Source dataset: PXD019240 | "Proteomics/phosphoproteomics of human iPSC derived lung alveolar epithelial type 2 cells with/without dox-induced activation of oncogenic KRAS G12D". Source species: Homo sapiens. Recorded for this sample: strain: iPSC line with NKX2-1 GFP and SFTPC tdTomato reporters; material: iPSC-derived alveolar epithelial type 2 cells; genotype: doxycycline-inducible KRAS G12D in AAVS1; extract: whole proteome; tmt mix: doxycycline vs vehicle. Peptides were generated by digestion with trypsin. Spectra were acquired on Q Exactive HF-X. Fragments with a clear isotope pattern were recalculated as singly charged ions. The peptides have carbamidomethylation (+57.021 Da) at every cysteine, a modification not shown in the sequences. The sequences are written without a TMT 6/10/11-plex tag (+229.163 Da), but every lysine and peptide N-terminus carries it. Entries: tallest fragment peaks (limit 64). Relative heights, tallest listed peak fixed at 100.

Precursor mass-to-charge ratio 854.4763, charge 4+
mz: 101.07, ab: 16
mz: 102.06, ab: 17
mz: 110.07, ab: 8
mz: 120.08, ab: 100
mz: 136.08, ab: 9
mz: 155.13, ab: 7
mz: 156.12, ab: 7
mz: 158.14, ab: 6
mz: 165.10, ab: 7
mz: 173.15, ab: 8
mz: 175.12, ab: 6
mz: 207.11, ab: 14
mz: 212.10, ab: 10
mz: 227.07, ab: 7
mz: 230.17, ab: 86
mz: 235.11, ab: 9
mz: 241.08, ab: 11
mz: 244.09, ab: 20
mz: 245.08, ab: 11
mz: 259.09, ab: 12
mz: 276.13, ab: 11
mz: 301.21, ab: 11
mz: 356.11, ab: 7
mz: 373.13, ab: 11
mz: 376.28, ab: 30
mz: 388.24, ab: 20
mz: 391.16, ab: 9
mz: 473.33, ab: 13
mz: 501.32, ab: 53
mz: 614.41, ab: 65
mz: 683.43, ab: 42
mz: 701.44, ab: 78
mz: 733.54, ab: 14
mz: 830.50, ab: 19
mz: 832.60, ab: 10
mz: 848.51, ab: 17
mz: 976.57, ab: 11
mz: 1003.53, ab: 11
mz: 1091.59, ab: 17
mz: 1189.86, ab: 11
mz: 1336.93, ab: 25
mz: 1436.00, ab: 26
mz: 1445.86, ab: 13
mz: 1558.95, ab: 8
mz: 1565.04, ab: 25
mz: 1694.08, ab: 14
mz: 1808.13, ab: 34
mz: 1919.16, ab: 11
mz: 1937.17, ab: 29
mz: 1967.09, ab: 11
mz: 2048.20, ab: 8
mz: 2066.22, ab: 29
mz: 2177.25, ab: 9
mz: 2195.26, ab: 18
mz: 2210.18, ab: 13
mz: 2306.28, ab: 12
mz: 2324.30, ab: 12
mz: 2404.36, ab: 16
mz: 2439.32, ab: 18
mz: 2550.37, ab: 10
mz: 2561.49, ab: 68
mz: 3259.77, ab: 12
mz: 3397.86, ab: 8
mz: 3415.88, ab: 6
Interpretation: ASLLSFQDEEEENEEVFKVKK [0.99]
Elemental formula: C142[13C]16H252N30[15N]4O48 | Monoisotopic mass: 3413.8741 Da | Share of listed intensity explained: 81% | Bonds covered: 20 of 20 | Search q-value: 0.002 | Organism: Homo sapiens
Annotated peaks:
101.07,Q immonium
102.06,E immonium
120.08,F immonium
207.11,internal SF-28
227.07,internal DE-18
230.17,intact tag
235.11,internal SF
241.08,internal EE-18
244.09,internal QD
245.08,internal DE
259.09,internal EE
276.13,internal FQ
301.21,b1
373.13,internal QDE
376.28,y1
388.24,b2
391.16,internal FQD
473.33,a3
501.32,b3
614.41,b4
683.43,b5-18
701.44,b5
733.54,y2
830.50,b6-18
832.60,y3
848.51,b6
976.57,b7
1091.59,b8
1189.86,y4
1336.93,y5
1436.00,y6
1565.04,y7
1694.08,y8
1808.13,y9
1919.16,y10-18
1937.17,y10
2048.20,y11-18
2066.22,y11
2177.25,y12-18
2195.26,y12
2306.28,y13-18
2324.30,y13
2439.32,y14
2550.37,y15-17